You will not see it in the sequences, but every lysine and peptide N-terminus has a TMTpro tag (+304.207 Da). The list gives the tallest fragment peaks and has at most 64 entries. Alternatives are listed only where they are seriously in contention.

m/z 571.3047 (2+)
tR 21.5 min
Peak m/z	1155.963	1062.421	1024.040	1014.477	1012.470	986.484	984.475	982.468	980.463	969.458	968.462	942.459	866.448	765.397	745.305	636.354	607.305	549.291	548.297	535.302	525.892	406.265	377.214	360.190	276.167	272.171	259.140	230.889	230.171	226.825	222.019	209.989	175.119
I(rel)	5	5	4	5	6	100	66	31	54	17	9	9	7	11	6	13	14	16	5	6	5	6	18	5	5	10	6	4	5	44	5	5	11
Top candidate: TETETTR (99%)
Modified residues: only the fixed ones
Chemical formula: C40[13C]7H81N11[15N]2O19
Cleavages seen: 6 of 6
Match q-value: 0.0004
Order not shown by the fragments: none
Labelled peaks: y3 at 377.214; y5 at 607.305; b3 at 636.354; y1 at 175.119; b4 at 765.397; b5 at 866.448; y2-NH3 at 259.140; b2 at 535.302; b1 at 406.265; y2 at 276.167; y3-NH3 at 360.190

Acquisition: Enzyme used for proteolysis: trypsin. Acquisition was done on Orbitrap Fusion Lumos.